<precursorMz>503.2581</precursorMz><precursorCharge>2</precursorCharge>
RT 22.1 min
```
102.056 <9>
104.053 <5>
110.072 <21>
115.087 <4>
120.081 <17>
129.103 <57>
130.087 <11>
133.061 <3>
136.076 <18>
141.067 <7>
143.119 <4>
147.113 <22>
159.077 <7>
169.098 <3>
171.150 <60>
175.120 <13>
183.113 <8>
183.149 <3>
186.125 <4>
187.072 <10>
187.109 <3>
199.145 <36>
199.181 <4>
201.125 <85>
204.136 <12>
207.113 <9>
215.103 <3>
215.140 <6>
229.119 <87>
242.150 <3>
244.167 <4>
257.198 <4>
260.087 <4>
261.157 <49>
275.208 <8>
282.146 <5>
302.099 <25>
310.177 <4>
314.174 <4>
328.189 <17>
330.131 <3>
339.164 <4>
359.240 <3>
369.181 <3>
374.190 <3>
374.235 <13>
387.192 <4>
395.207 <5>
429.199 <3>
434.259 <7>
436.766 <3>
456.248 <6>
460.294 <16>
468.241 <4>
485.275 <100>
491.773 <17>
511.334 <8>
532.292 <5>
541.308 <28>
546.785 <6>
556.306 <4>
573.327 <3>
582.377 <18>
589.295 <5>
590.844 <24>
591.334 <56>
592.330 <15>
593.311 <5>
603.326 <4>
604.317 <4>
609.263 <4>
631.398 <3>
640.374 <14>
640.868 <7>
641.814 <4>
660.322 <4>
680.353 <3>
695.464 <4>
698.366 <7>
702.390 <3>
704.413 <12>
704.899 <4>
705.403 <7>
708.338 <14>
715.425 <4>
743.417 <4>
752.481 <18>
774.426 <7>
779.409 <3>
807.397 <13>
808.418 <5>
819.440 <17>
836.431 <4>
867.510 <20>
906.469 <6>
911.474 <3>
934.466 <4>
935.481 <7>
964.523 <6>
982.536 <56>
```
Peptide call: ADDIMTAIR
Est. probability: 90%
Also possible: -
Mods: none; Elemental formula: C41H72N12O15S; Monoisotopic mass: 1004.4961 Da; Precursor mass error: +5.5 ppm; Explained intensity: 13%; Bonds covered: 7 of 8; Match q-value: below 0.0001; Organism: Acididesulfobacillus acetoxydans; Precursor neutral mass: 1004.502 Da; Residues whose order the peaks leave open: A7-I8
Identified fragments: 104.05 -> imm(M); 159.08 -> a2; 175.12 -> y1; 187.07 -> b2; 302.10 -> b3; 359.24 -> y3; 460.29 -> y4; 573.33 -> y5-18; 591.33 -> y5; 704.41 -> y6; 819.44 -> y7; 934.47 -> y8
Looks chimeric with: VEVVVDDGIAHVKK [z=3] - 147.11 -> y1; 229.12 -> b2; 275.21 -> y2; 328.19 -> b3; 511.33 -> y4; 582.38 -> y5; 695.46 -> y6; 752.48 -> y7; 867.51 -> y8; 982.54 -> y9

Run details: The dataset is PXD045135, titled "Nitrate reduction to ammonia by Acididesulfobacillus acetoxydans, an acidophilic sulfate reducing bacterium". The sample comes from Acididesulfobacillus acetoxydans. Experimental condition: strain: DSM 29876; material: cells; medium: anoxic basal medium with glycerol and yeast extract; time: mid-exponential phase; treatment: nitrate as electron acceptor (20 mM nitrate). Digestion: trypsin. Fragmentation: HCD; instrument: Orbitrap Exploris 480.